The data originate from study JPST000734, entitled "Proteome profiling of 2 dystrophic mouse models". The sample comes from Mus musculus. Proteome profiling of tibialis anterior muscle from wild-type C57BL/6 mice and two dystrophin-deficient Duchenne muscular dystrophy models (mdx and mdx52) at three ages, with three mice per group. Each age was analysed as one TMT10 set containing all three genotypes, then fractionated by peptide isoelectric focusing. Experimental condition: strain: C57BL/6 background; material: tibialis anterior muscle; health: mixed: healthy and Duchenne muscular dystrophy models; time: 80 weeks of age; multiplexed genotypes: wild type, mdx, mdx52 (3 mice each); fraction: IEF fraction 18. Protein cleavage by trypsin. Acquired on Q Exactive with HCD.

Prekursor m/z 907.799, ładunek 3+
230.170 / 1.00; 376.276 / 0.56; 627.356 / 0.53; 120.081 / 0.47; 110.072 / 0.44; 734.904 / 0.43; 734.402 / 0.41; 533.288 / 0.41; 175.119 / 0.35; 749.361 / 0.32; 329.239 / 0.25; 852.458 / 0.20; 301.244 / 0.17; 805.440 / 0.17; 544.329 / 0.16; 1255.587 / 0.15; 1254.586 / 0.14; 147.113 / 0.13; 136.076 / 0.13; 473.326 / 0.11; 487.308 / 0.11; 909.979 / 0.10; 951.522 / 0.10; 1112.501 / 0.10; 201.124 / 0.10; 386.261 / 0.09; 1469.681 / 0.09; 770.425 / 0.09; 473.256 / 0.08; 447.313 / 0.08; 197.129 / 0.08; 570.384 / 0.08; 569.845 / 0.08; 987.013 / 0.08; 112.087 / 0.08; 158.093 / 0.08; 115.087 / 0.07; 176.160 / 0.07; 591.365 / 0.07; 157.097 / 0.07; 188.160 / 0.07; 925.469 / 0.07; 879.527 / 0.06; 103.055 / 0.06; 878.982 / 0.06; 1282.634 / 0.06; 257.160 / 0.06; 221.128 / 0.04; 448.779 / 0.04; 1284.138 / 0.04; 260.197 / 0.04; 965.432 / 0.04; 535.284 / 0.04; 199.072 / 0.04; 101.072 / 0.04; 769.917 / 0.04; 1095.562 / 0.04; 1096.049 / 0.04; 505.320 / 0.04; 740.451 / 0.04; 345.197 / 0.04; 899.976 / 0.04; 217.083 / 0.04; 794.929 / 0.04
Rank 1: (+229.16)-VGTGPVRLEDVDAAFTDTDC(+57.02)VVR (99%)
Elemental formula: C113[13C]4H190N31[15N]O40S; Share of listed intensity explained: 65%; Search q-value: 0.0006; Protein's organism: Mus musculus; Measured neutral mass: 2720.375 Da; Stretches of unproven order: P5-V6, V11-D12, T16-D17, T18-D19, C20-V22
Ions assigned:
112.087  imm. R-NH3
120.081  imm. F
158.093  y1-NH3
175.119  y1
197.129  internal PV
199.072  internal TD-H2O
217.083  internal TD
230.170  tag ion
257.160  y2-NH3
301.244  a1
329.239  b1
386.261  b2
448.779  b7++
487.308  b3
505.320  b8++
533.288  y4
544.329  b4
569.845  b9++
627.356  b10++
734.402  b12++
734.904  b12++ isotope
740.451  b6
749.361  y6
769.917  b13++
805.440  b14++
878.982  b15++
879.527  b7-NH3
965.432  y8
987.013  b17++
1112.501  y9
1254.586  y11
1255.587  y11 isotope